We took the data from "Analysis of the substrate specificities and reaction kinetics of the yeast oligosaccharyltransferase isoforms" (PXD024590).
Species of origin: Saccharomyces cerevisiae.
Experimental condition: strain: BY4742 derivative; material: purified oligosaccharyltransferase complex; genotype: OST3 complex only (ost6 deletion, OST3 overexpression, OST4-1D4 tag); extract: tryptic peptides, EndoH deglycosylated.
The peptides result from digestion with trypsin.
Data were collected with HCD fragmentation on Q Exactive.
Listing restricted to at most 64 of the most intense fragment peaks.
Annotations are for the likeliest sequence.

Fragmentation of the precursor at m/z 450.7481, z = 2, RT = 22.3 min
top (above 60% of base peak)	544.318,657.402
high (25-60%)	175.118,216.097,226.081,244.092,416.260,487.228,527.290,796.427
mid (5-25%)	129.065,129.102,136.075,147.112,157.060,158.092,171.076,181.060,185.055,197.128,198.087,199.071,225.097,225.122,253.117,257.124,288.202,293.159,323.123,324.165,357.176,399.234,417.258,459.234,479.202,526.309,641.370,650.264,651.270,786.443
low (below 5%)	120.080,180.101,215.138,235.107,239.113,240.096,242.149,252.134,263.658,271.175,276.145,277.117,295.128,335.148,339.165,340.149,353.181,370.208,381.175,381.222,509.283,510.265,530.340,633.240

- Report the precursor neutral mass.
  The calculation (m/z − 1.00728) × 2 returns 899.482 Da.

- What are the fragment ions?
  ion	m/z
y1-17	158.092
y1	175.118
a2	216.097
b2-18	226.081
internal IQ	242.149
b2	244.092
internal QQ	257.124
y2-17	271.175
y2	288.202
b3-18	339.165
b3-17	340.149
b3	357.176
internal IQQ	370.208
y3-17	399.234
y3	416.260
y4-18	526.309
y4-17	527.290
y4	544.318
y5	657.402
y6	786.443

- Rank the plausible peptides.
  #1 NEIQQLR: 99%
Likely also present: HSVYPLGNGSC[+57.0215]R [z=3] - b2 225.097, b3 324.165, y2 335.148, y4 479.202, b4 487.228, y6 650.264